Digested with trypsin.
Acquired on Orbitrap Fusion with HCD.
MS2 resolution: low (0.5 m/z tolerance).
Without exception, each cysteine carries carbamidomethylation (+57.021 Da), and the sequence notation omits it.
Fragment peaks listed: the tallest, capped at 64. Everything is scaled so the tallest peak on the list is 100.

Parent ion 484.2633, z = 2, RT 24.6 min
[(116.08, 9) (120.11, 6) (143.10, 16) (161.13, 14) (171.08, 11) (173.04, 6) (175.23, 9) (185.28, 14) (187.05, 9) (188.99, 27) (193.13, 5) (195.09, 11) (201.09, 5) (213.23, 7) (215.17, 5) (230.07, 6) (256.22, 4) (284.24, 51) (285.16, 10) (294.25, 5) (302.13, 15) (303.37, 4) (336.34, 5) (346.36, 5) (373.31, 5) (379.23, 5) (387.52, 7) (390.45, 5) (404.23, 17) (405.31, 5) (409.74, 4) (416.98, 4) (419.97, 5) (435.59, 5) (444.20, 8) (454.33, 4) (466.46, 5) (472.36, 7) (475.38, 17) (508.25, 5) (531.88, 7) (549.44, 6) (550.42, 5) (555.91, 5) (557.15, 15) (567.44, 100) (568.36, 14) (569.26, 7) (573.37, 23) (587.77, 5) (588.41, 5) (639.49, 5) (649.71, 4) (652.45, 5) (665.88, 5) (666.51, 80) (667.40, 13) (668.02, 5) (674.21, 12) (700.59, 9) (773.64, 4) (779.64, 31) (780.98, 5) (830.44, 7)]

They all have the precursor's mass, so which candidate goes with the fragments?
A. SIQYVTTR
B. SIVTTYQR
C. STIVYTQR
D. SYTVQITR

Final answer: C, STIVYTQR. Number of matched b and y ions: 3 for A, 7 for B, 10 for C and 1 for D.

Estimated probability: 99%
Annotated peaks: 161.13 -> a(2), 171.08 -> b(2)-H2O, 175.23 -> y(1), 188.99 -> b(2), 284.24 -> b(3)-H2O or y(4)²⁺, 302.13 -> b(3), 404.23 -> y(3), 405.31 -> y(3) M+1, 475.38 -> p-H2O²⁺, 549.44 -> y(4)-H2O, 567.44 -> y(4), 568.36 -> y(4) M+1, 666.51 -> y(5), 667.40 -> y(5) M+1, 779.64 -> y(6)